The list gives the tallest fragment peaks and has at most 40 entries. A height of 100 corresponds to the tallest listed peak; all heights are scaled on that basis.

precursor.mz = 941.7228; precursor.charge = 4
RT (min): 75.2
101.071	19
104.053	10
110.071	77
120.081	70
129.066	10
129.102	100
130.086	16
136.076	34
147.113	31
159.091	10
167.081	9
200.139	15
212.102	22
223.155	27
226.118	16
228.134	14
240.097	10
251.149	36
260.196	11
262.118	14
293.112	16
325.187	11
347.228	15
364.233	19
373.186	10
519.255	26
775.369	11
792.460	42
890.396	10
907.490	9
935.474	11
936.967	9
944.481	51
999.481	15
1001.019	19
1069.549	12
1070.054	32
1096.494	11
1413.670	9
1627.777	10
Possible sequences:
1) FNKEQQN[+0.9840]AFYEILHLPNLNEEQRN[+0.9840]GFIQSLK 0.75
2) FNKEQQNAFYEILHLPNLNEEQRN[+0.9840]GFIQSLK via the M+1 peak 0.05
3) something unlisted 0.20
Precursor neutral mass: 3762.862 Da
Peak labels for the first candidate:
101.071	19 [imm(Q)]
104.053	10 [unassigned]
110.071	77 [imm(H)]
120.081	70 [imm(F)]
129.066	10 [unassigned]
129.102	100 [y(1)-H2O]
130.086	16 [y(1)-NH3]
136.076	34 [imm(Y)]
147.113	31 [y(1)]
159.091	10 [unassigned]
167.081	9 [unassigned]
200.139	15 [internal-NL-CO]
212.102	22 [internal-PN]
223.155	27 [internal-LH-CO]
226.118	16 [unassigned]
228.134	14 [internal-NL]
240.097	10 [unassigned]
251.149	36 [internal-LH]
260.196	11 [y(2)]
262.118	14 [b(2)]
293.112	16 [internal-YE]
325.187	11 [internal-LPN]
347.228	15 [y(3)]
364.233	19 [internal-ILH]
373.186	10 [b(3)-NH3]
519.255	26 [b(4)]
775.369	11 [b(6)]
792.460	42 [y(7)]
890.396	10 [b(7)]
907.490	9 [y(8)]
935.474	11 [y(16)-H2O++]
936.967	9 [unassigned]
944.481	51 [y(16)++]
999.481	15 [unassigned]
1001.019	19 [y(17)++]
1069.549	12 [y(18)++]
1070.054	32 [unassigned]
1096.494	11 [unassigned]
1413.670	9 [unassigned]
1627.777	10 [unassigned]

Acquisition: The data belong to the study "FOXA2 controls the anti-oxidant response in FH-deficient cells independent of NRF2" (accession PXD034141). Source organism: Mus musculus. Sample conditions: strain: Fh1fl/fl cell line; material: cells; genotype: wild type (Fh1 floxed); time: 48 hours culture; extract: RIME immunoprecipitation, on-bead tryptic digest. Proteolytic enzyme: trypsin. Instrument: Q Exactive HF (fragmentation by HCD).